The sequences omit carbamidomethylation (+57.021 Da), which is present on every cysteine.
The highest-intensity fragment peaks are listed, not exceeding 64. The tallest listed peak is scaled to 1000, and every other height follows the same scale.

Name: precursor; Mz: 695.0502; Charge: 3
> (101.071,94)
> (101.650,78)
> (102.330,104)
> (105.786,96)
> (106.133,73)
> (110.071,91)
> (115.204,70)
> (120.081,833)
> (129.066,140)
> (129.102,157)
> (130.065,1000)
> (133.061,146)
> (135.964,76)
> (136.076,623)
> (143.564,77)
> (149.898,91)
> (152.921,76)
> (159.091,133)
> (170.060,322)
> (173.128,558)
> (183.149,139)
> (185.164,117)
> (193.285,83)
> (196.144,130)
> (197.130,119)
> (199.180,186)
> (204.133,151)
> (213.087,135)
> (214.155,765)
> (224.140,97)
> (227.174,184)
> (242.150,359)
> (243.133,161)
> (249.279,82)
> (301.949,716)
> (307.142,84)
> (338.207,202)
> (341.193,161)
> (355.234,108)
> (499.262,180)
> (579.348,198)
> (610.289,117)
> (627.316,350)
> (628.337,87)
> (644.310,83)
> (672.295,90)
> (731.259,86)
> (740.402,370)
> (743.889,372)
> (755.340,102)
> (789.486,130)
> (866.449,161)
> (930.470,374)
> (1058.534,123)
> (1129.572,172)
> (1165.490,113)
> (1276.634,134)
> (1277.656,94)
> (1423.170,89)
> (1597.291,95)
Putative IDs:
  QILIEPIFAQW[Trp->Kynurenin]IQSAHGK (90%)
Modifications: oxidation to kynurenine on W11; Elemental formula: C97H151N25O26; Share of listed intensity explained: 50%; Bonds covered: 12 of 17; Measured neutral mass: 2082.129 Da
Fragment annotation: 204.133 -> y2, 341.193 -> y3, 499.262 -> y5, 627.316 -> y6, 740.402 -> y7, 930.470 -> y8, 1058.534 -> y9, 1129.572 -> y10, 1276.634 -> y11, 743.889 -> y13 2+, 242.150 -> b2, 355.234 -> b3, 129.102 -> y1-H2O, 610.289 -> y6-NH3, 224.140 -> b2-H2O, 338.207 -> b3-NH3, 579.348 -> b5-H2O, 789.486 -> b7-H2O, 101.071 -> a1, 214.155 -> a2, 199.180 -> int(IL-CO), 227.174 -> int(IL), 243.133 -> int(IE), 110.071 -> imm. H, 120.081 -> imm. F, 159.091 -> imm. W

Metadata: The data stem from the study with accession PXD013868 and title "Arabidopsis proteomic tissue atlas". Species of origin: Arabidopsis thaliana. Conditions of this sample: strain: Columbia-0; genotype: wild type. Digestion was done with trypsin. Note that the data were acquired on Q Exactive HF with HCD fragmentation.